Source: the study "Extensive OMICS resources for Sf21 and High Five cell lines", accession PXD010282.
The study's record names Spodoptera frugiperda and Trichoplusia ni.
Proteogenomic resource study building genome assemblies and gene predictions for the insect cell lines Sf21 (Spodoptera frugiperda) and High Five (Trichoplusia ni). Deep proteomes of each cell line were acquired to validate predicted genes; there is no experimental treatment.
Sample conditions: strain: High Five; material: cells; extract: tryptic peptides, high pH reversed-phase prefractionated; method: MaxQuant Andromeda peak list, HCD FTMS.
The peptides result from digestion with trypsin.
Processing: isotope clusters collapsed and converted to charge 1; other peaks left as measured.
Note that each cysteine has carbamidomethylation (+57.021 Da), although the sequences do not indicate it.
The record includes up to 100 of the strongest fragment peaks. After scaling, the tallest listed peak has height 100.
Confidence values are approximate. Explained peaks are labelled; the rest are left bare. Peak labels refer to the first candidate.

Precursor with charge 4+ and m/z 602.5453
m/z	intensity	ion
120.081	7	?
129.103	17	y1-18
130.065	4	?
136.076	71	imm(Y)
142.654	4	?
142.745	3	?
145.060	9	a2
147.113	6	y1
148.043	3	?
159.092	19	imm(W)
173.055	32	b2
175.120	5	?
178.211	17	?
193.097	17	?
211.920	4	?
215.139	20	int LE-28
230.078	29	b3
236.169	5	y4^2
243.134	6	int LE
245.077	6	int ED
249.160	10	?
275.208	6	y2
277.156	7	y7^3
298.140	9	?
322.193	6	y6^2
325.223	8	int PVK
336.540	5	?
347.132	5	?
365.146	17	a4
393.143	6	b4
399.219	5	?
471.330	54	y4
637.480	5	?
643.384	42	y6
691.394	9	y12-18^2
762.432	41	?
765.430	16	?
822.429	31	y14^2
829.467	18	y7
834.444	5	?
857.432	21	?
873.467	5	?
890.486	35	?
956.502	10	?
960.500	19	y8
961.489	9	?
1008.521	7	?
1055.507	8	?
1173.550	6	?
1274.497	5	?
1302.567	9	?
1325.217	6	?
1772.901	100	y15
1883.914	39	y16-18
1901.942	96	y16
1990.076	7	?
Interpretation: DGGYLEEDEGRLIMWGDPVKK
Estimated probability: 99%
Lower-ranked matches: none in contention
Mods: none
Calculated monoisotopic mass: 2406.1526 Da
Mass error: -0.2 ppm
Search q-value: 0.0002
Taxon: Trichoplusia ni
Observed mass: 2406.152 Da
Stretches of unproven order: D1-G2, D8-I13, G16-D17, P18-V19